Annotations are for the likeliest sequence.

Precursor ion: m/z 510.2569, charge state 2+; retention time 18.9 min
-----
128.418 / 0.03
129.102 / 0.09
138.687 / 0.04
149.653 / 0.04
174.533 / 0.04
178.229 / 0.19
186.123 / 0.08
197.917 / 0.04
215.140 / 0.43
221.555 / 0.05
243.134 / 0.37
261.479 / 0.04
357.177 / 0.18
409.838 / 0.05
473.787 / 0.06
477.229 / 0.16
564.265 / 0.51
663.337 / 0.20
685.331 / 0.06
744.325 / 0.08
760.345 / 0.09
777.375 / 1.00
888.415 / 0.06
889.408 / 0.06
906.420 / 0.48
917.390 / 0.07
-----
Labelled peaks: 477.229 = y4 | 564.265 = y5 | 663.337 = y6 | 777.375 = y7 | 906.420 = y8 | 243.134 = b2 | 357.177 = b3 | 129.102 = y1-H2O | 760.345 = y7-NH3 | 888.415 = y8-H2O | 215.140 = a2
ID: IENVSSQDK
Estimated confidence: 0.99
Modified residues: none
Chemical formula: C41H70N12O18
Precursor mass error: +6.0 ppm
Bonds covered: 5 of 8
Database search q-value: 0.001
Stretches of unproven order: S6-K9

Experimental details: Peptides were generated by digestion with trypsin. The fragmentation method was HCD, and the measurements were made on Orbitrap Fusion Lumos.